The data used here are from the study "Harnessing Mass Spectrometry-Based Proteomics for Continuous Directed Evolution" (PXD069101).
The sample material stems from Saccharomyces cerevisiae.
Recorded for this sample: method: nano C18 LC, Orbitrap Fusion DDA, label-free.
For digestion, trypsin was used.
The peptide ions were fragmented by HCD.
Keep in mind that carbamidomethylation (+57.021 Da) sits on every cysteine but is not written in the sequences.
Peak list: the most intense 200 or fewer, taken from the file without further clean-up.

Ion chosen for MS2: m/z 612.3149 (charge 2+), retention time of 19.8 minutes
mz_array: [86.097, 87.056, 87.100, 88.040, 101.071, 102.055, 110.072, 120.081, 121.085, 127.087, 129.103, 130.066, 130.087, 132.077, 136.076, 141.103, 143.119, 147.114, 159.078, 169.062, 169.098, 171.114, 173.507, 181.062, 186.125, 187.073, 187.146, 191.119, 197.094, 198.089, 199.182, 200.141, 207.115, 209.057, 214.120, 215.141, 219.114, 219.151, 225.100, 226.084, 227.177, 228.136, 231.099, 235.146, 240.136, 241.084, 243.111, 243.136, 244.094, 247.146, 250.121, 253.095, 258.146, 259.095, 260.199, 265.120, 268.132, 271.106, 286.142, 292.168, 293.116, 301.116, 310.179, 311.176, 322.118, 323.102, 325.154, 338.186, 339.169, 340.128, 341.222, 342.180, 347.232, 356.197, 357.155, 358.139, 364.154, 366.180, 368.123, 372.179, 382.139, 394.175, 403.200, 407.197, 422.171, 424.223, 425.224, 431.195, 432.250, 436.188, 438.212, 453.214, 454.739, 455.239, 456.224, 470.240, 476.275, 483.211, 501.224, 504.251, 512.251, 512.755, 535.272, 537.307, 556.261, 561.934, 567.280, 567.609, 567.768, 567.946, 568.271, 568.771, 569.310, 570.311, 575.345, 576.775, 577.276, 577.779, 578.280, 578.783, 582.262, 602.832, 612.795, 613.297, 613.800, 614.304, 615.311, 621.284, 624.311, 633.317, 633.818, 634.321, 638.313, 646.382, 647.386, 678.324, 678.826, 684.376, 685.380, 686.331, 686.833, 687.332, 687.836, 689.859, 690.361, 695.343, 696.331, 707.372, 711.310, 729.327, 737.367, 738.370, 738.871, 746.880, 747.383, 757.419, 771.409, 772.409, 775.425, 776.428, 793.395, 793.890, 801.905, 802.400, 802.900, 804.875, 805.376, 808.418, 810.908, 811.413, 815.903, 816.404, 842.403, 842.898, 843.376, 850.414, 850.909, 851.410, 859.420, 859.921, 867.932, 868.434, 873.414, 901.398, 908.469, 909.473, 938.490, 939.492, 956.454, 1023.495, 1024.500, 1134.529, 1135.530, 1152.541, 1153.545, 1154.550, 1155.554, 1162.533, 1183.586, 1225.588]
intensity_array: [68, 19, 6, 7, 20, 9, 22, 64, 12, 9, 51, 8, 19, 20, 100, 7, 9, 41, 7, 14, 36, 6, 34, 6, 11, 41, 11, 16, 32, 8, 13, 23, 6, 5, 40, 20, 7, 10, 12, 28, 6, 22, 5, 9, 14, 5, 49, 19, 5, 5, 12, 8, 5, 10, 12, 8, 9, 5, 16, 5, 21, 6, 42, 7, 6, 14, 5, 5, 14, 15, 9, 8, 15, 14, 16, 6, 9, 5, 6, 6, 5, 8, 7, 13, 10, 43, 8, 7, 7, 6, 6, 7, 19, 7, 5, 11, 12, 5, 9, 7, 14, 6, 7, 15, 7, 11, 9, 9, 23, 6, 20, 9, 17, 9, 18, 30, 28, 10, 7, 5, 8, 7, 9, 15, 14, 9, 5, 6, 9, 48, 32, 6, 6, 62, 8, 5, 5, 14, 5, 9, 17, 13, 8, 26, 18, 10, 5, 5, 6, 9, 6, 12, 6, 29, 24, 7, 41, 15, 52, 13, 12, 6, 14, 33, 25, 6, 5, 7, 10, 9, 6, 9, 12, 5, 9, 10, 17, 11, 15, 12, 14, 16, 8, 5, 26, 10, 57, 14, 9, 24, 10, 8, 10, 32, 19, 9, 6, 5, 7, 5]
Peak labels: 136.076 -> imm(Y), 86.097 -> imm(L/I), 646.382 -> y6, 938.490 -> y8, 775.425 -> y7, 129.103 -> y1-H2O, 187.073 -> b2, 147.114 -> y1, 130.087 -> y1-NH3, 575.345 -> y5, 286.142 -> b3, 347.232 -> y3, 169.062 -> b2-H2O, 939.492 -> y8 iso1, 776.428 -> y7 iso1, 260.199 -> y2, 476.275 -> y4, 364.154 -> int YEA, 268.132 -> b3-H2O, 102.055 -> a1, 647.386 -> y6 iso1, 757.419 -> y7-H2O, 159.078 -> a2, 431.195 -> b4-H2O, 87.100 -> imm(L/I) iso1, 258.146 -> a3
Sequence: EGVYEAVESLK - 99%
Calculated monoisotopic mass: 1222.6081 Da; Error: +5.8 ppm; Cleavages seen: 9 of 10; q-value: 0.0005; Neutral mass: 1222.615 Da; Order not shown by the fragments: E1-G2